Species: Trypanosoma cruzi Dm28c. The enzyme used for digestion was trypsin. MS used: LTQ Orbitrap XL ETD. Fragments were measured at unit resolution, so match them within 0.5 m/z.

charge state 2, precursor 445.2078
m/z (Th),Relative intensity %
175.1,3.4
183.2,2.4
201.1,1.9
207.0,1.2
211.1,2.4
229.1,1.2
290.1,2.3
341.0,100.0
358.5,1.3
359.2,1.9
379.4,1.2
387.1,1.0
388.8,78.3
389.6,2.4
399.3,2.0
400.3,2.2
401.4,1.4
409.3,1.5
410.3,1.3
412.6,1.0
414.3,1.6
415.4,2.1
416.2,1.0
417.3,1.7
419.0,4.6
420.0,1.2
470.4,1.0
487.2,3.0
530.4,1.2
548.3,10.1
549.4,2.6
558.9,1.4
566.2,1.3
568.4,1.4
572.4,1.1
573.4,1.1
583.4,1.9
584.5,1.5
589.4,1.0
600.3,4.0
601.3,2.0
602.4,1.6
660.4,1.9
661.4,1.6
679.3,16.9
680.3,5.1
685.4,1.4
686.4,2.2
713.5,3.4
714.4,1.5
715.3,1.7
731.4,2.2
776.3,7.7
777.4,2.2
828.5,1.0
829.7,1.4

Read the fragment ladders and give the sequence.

Precursor neutral mass is 888.401 Da (m/z 445.2078, charge state 2+).

Reading from the C-terminal end, the y series starts at water plus a proton (19.018):
y1 175.1: +156.1 = R
y2 290.1: +115.0 = D
y4 548.3: +258.2 = perhaps E + E
y5 679.3: +131.0 = M
y6 776.3: +97.0 = P
Subtract the last y ion from the whole peptide (MH+): 113.1 = L/I

The b series is read from the N-terminus and starts from a proton (1.007):
b2 211.1: +210.1 = a gap that could be L/I + P
b 600.3: +389.2 = an unassigned stretch
Step from the final b ion to the whole peptide (MH+ - H2O): 271.1 = a gap that could be D + R

These steps get as far as LPM[258.2]DR, leaving the gaps open. L is written for L/I.

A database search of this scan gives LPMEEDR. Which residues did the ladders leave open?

- EE: calculated 258.085, observed 258.2
The peptide's calculated mass is 888.401 Da.

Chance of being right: 99%
Assigned peaks:
175.1  y1
290.1  y2
548.3  y4
679.3  y5
776.3  y6
388.8  y6(2+)
211.1  b2
600.3  b5
183.2  a2
549.4  y4 isotope
601.3  b5 isotope
680.3  y5 isotope
777.4  y6 isotope